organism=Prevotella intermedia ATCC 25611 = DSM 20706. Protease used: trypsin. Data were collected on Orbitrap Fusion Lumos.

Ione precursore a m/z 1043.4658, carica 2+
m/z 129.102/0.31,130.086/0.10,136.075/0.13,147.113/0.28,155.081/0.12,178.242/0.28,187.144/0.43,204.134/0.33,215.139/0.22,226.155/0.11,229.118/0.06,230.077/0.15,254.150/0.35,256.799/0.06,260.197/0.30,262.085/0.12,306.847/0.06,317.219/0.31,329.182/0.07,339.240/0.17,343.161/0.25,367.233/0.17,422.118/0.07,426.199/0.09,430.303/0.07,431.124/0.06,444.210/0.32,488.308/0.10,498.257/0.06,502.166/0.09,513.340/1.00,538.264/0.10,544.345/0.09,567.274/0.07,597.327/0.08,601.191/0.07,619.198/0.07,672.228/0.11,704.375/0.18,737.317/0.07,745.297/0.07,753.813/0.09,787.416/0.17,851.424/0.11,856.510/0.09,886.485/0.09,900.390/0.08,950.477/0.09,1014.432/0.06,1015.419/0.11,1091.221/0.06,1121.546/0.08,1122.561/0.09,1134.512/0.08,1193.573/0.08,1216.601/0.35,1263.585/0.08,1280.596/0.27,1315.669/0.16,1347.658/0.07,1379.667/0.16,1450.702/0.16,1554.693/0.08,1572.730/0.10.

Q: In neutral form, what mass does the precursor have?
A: 2084.917 Da, where the mass equals 2 times (m/z − 1.00728).

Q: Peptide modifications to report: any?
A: Yes, list oxidation on M3, oxidation on M13 and carbamidomethylation on C14.

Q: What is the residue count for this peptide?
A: The peptide has 19 residues.

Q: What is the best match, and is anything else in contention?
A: {"TSM[+15.9949]NGEAVSNEVM[+15.9949]C[+57.0215]NILGK": "99%"}

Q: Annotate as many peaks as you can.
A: y1-H2O+ at 129.102 | y1-NH3+ at 130.086 | y1+ at 147.113 | y2+ at 204.134 | y3+ at 317.219 | internal NEV at 343.161 | internal M[+15.9949]C[+57.0215]N at 422.118 | y4+ at 430.303 | y5+ at 544.345 | b6-NH3+ at 619.198 | y6+ at 704.375 | y7-CH4SO+ at 787.416 | y8-CH4SO+ at 886.485 | y8+ at 950.477 | y10+ at 1193.573 | y11-CH4SO+ at 1216.601 | y11+ at 1280.596 | y12-CH4SO+ at 1315.669 | y12+ at 1379.667 | y13+ at 1450.702
Another precursor seems to contribute: TINDIYNKNDYTDPGVIK, charge 2, m/z 1042.02; its peaks: b2+ at 215.139 | y2+ at 260.197 | b3+ at 329.182 | b4+ at 444.210 | y5+ at 513.340 | y10+ at 1121.546